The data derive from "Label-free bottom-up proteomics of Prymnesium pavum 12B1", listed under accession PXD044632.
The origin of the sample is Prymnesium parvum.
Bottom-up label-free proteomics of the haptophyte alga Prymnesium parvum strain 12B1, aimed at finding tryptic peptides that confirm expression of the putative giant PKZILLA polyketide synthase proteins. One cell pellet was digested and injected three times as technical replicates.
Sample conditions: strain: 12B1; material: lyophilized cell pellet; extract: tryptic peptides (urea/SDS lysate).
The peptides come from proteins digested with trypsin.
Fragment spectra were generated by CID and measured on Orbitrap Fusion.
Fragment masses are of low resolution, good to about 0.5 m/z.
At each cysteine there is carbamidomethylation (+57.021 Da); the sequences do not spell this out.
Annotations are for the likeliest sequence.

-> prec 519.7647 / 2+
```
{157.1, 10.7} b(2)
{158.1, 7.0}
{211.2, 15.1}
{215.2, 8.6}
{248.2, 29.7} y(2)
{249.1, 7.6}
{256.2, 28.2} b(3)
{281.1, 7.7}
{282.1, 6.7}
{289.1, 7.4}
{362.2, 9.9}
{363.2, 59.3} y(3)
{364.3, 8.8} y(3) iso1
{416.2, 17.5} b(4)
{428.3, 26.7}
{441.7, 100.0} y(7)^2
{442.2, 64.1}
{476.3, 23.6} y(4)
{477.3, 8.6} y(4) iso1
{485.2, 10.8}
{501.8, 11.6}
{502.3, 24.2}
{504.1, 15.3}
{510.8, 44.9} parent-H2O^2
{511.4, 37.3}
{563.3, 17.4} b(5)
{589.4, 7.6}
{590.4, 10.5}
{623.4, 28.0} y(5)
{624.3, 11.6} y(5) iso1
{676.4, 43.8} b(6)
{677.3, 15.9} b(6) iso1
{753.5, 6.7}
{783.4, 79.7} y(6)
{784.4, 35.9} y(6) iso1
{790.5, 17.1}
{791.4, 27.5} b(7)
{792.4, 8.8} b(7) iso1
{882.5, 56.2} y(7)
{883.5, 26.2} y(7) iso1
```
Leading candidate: GVVCFLDTK, near certain, 99%
Mass error: -6.5 ppm
Matched intensity: 69%
Bonds covered: 6 of 8
Protein: Uncharacterized protein (AB1Y20_020885, A0AB34JUU1)
Order not shown by the fragments: G1-V2, T8-K9